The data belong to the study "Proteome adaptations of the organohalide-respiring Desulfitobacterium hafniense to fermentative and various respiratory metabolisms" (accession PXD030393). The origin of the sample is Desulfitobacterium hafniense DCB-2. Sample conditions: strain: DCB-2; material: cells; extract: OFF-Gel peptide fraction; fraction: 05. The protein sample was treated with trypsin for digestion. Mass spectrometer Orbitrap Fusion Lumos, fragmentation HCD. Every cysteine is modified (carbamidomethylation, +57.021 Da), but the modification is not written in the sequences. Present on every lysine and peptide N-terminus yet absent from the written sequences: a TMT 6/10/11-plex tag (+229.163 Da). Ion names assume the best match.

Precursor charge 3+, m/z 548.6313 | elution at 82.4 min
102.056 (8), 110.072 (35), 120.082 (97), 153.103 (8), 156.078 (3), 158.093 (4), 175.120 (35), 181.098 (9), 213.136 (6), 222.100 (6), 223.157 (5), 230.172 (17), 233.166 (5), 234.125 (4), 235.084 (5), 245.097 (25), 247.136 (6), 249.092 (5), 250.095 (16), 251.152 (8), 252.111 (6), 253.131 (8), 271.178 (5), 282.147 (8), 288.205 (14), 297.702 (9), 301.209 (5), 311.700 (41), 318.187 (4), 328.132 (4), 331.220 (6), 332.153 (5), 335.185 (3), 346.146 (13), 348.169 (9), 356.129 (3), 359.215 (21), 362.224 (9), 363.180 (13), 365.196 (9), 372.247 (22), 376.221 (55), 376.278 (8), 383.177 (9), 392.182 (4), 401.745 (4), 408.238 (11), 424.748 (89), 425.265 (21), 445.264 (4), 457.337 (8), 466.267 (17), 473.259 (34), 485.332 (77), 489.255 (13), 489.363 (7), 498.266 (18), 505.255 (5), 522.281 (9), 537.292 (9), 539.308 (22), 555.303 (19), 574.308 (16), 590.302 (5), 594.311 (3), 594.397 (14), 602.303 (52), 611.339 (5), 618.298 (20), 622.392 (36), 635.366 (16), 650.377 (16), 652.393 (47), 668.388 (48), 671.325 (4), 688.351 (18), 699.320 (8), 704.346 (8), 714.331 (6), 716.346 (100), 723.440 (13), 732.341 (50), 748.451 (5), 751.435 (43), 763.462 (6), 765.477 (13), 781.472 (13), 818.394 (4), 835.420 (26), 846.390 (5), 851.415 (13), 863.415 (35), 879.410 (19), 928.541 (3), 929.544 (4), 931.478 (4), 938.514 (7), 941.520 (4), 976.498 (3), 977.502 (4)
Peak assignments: no ion series assigned
First choice: no reliable match
Precursor neutral mass: 1642.872 Da